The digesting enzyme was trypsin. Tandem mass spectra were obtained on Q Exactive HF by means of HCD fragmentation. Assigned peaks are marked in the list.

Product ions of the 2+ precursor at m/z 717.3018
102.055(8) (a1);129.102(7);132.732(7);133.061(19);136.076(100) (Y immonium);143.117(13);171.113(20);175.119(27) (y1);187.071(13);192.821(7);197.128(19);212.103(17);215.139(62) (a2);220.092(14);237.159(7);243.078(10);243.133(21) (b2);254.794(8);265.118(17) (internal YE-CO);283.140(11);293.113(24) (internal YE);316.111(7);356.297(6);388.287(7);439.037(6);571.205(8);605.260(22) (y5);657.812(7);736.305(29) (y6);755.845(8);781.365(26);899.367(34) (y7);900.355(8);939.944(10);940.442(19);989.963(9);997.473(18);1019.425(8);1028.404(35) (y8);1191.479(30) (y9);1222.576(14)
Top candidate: EIYEYMNNSDR [confident, 99%]
PTMs: none
Formula: C60H88N16O23S
Mass error: -2.7 ppm
Intensity explained: 55%
Bond coverage: 6 of 10
Precursor neutral mass: 1432.589 Da